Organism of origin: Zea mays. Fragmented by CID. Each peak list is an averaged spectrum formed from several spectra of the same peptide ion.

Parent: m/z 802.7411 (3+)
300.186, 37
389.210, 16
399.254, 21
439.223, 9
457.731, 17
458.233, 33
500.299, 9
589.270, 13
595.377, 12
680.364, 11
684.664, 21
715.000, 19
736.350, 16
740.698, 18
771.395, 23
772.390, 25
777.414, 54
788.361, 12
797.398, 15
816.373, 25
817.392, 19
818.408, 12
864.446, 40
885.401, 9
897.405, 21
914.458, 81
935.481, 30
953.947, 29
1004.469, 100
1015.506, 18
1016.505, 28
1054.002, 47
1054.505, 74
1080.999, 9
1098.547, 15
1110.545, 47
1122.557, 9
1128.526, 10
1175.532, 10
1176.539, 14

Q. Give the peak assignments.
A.
b3: 300.186
y6++: 389.210
b4: 399.254
y3: 439.223
b5: 500.299
b6-H2O: 595.377
y5: 680.364
b12++: 736.350
y18+++: 740.698
y6: 777.414
y7: 864.446
y14++: 897.405
y8: 935.481
y15++: 953.947
y16++: 1004.469
y17++: 1054.002
y17++ 13C: 1054.505
y9: 1098.547
y18++: 1110.545
b10: 1122.557

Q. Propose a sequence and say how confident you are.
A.
1. SVLVTIDQHEWYASPQLYTR (prob. 0.99)